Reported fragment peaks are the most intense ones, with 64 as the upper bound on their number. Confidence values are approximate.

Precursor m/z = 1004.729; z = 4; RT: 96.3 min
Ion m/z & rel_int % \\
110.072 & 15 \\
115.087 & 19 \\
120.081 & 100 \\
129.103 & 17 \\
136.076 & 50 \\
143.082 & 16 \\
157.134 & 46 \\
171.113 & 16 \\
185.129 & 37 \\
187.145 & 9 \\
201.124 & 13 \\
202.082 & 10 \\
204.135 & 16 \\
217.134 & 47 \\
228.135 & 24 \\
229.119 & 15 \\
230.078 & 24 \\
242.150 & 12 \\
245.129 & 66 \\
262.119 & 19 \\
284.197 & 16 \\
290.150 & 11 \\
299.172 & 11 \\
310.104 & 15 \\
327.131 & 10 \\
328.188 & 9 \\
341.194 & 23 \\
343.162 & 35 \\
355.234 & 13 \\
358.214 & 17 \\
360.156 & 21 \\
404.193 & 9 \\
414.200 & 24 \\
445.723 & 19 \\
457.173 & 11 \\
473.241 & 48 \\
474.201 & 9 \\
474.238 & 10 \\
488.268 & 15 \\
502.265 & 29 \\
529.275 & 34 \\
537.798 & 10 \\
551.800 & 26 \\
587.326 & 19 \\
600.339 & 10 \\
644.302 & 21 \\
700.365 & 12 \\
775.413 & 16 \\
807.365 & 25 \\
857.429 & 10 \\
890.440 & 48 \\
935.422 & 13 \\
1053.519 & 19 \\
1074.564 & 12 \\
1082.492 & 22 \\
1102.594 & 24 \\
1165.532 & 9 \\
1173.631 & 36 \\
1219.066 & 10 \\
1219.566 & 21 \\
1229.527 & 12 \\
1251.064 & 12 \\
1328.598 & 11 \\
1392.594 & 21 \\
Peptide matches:
  AAFNSGKVDIVAINDPFIDLNYM(+15.99)VYM(+15.99)FQYDSTHGK (0.99)
PTMs: oxidation on M23 and oxidation on M26; Explained intensity: 88%; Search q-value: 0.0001
Ions assigned:
204.135  y2
341.194  y3
529.275  y5
644.302  y6
807.365  y7
935.422  y8
1082.492  y9
1229.527  y10
1392.594  y11
1251.064  y20^2
143.082  b2
290.150  b3
404.193  b4
775.413  b8
890.440  b9
445.723  b9^2
502.265  b10^2
1102.594  b11
551.800  b11^2
1173.631  b12
129.103  y1-H2O
1165.532  y10-CH4SO
1328.598  y11-CH4SO
1219.066  y20-CH4SO^2
474.201  b5-NH3
115.087  a2
157.134  int AI-CO
171.113  int VA
185.129  int AI
201.124  int DI-CO
202.082  int NS
217.134  int PF-CO
228.135  int IN
229.119  int DI
230.078  int ND
245.129  int PF
262.119  int FN
284.197  int IVA
299.172  int AIN
327.131  int NDP
328.188  int VDI
343.162  int IND
358.214  int PFI
360.156  int DPF
414.200  int AIND
473.241  int DPFI
700.365  int PFIDLN
110.072  imm(H)
120.081  imm(F)
136.076  imm(Y)
1219.566  y20-CH4SO^2 isotope

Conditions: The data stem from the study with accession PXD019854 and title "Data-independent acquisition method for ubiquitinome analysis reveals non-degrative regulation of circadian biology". Sample from Homo sapiens. Sample details: strain: U2OS; material: cells; treatment: MG132 (proteasome inhibitor); dose: 10 µM; time: 4 h; medium: DMEM with 10% fetal bovine serum; extract: diGly (K-ε-GG) antibody enrichment; fraction: pool P2. Enzyme used for proteolysis: trypsin. Tandem mass spectra were obtained on Q Exactive by means of HCD fragmentation.